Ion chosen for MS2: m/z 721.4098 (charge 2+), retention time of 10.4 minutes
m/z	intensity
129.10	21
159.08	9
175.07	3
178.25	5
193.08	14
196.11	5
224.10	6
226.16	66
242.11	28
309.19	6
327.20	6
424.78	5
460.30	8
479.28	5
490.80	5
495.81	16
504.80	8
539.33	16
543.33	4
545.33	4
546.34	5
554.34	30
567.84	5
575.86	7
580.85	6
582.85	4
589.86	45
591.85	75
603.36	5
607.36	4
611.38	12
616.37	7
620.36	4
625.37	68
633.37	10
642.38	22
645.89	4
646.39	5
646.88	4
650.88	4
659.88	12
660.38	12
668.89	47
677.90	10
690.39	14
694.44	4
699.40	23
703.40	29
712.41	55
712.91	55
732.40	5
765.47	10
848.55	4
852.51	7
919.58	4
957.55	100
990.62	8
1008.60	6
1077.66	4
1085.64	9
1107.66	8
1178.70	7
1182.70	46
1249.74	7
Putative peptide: GTTPKPKRAAVAASS [very high]
PTMs: none; Calculated monoisotopic mass: 1440.8049 Da; Precursor mass error: +0.1 ppm; Intensity explained: 75%; Bond coverage: 10 of 14; Neutral mass: 1440.805 Da; Specificity: one end was not made by the enzyme; Order not fixed by the main ion series: G1-T2, P6-K7, R8-A10
Marked peaks: 957.55 is y10, 591.85 is y12++, 625.37 is b13++, 226.16 is int(PK), 712.91 is p-H2O++ iso1, 712.41 is p-H2O++, 668.89 is b14++, 1182.70 is y12, 589.86 is b12++, 554.34 is b11++, 242.11 is b3-H2O, 642.38 is y13++, 193.08 is y2, 660.38 is b14-H2O++ iso1, 659.88 is b14-H2O++, 633.37 is y13-H2O++, 1085.64 is y11, 159.08 is b2, 504.80 is b10++, 1107.66 is b11, 1178.70 is b12, 616.37 is b13-H2O++, 1249.74 is b13, 1008.60 is b10, 327.20 is int(TPK), 580.85 is b12-H2O++, 309.19 is int(TPK-H2O), 732.40 is y8, 479.28 is y10++, 582.85 is y12-H2O++, 543.33 is y11++, 545.33 is b11-H2O++, 175.07 is y2-H2O

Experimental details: Sample from Homo sapiens. Recorded for this sample: material: cell lysate affinity pull-down; extract: anti-HA pull-down. The peptides result from digestion with Glu-C. Acquired on Orbitrap Fusion Lumos with HCD.